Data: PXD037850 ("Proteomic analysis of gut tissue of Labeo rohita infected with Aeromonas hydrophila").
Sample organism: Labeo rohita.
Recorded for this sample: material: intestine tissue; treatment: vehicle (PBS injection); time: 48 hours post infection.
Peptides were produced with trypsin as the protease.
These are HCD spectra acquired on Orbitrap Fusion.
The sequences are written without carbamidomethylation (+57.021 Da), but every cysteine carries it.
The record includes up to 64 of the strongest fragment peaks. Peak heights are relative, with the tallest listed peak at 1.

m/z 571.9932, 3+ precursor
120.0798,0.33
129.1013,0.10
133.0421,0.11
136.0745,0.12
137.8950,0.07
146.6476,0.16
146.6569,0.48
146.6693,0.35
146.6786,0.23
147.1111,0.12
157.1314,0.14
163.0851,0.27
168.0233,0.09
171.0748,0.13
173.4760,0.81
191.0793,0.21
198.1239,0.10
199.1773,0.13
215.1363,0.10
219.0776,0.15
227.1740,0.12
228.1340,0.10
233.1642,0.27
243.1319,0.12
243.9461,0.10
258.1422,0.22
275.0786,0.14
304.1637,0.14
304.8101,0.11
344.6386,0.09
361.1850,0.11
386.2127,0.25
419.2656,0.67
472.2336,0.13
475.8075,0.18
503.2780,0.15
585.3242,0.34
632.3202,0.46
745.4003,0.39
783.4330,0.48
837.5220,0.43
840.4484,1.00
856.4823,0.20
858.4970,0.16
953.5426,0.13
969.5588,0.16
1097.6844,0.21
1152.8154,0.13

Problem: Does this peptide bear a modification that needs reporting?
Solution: No, none to report.

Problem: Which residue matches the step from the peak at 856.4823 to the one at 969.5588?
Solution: The gap equals 113.0765 and corresponds to leucine or isoleucine (L/I), which has a residue mass of 113.0841.

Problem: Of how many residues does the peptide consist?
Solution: Length: 15 residues.

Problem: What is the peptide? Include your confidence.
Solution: VKDEIISALIEEVQK (prob. 99%)

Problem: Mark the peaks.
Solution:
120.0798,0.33 none
129.1013,0.10 y1-18
133.0421,0.11 none
136.0745,0.12 none
137.8950,0.07 none
146.6476,0.16 none
146.6569,0.48 none
146.6693,0.35 none
146.6786,0.23 none
147.1111,0.12 y1
157.1314,0.14 none
163.0851,0.27 none
168.0233,0.09 none
171.0748,0.13 none
173.4760,0.81 none
191.0793,0.21 none
198.1239,0.10 none
199.1773,0.13 none
215.1363,0.10 none
219.0776,0.15 none
227.1740,0.12 none
228.1340,0.10 none
233.1642,0.27 none
243.1319,0.12 none
243.9461,0.10 none
258.1422,0.22 y2-17
275.0786,0.14 none
304.1637,0.14 none
304.8101,0.11 none
344.6386,0.09 none
361.1850,0.11 none
386.2127,0.25 none
419.2656,0.67 none
472.2336,0.13 b4
475.8075,0.18 none
503.2780,0.15 y4
585.3242,0.34 b5
632.3202,0.46 y5
745.4003,0.39 y6
783.4330,0.48 none
837.5220,0.43 none
840.4484,1.00 none
856.4823,0.20 b8
858.4970,0.16 y7
953.5426,0.13 none
969.5588,0.16 b9
1097.6844,0.21 none
1152.8154,0.13 none

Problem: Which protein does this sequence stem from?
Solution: Vasodilator-stimulated phospho-like protein (ROHU_007585, A0A498MD67), residues 199 to 213.

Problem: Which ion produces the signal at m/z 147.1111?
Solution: The peak at m/z 147.1111 is assigned to y1, which represents the last residue (K), charge 1+.

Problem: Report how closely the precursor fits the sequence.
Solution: From the calculated m/z, 571.9926, an error of +1.0 ppm follows.

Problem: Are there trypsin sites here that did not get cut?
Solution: Count: 1. Location: after K2.